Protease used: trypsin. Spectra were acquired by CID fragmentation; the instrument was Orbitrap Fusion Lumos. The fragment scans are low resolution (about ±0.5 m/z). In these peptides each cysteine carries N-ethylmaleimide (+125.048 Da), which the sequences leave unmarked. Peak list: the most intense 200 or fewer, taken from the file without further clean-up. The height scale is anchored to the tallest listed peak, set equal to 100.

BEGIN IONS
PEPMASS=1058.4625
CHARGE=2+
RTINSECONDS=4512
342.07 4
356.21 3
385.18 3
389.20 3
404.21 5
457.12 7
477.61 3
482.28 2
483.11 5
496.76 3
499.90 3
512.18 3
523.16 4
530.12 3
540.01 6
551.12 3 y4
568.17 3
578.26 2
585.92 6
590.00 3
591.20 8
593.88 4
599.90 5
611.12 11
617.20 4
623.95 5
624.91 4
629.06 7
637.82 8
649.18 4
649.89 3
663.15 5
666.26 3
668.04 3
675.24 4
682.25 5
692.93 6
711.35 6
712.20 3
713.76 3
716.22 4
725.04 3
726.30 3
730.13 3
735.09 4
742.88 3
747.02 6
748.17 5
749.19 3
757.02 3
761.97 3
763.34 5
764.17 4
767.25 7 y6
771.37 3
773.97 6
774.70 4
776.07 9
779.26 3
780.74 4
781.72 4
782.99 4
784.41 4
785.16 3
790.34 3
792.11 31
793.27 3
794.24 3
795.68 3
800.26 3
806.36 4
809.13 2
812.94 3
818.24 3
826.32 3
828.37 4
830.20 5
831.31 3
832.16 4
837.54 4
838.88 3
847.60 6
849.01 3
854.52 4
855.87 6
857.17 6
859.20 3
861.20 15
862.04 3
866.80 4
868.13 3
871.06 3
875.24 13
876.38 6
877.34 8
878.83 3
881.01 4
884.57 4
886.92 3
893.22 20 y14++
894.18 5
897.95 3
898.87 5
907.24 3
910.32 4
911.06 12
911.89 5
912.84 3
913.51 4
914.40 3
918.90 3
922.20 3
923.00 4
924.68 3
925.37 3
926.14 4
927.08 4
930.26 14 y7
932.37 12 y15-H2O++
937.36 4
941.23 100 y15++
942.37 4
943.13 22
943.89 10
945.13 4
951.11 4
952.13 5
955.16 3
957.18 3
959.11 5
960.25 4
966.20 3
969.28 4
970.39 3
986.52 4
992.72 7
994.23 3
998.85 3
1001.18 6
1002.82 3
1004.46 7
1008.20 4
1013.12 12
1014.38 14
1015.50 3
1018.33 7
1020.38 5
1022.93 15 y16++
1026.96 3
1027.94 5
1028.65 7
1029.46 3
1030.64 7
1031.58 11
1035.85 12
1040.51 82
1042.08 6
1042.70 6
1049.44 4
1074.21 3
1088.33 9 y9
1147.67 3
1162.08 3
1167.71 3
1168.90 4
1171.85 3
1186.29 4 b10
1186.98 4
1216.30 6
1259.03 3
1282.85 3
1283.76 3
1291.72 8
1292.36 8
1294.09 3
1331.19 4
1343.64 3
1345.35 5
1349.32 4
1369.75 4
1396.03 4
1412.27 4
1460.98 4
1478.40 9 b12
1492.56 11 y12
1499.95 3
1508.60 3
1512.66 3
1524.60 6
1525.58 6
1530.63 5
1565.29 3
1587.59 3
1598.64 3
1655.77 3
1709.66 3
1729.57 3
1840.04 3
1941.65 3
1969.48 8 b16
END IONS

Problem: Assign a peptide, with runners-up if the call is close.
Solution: AYPEYFEQSAYESFQEK
Confidence in the match: high
Could also be: -

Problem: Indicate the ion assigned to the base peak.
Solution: m/z 941.23 represents y15++, namely the last 15 residues (PEYFEQSAYESFQEK), charge 2+.

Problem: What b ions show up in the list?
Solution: b10, b12 and b16.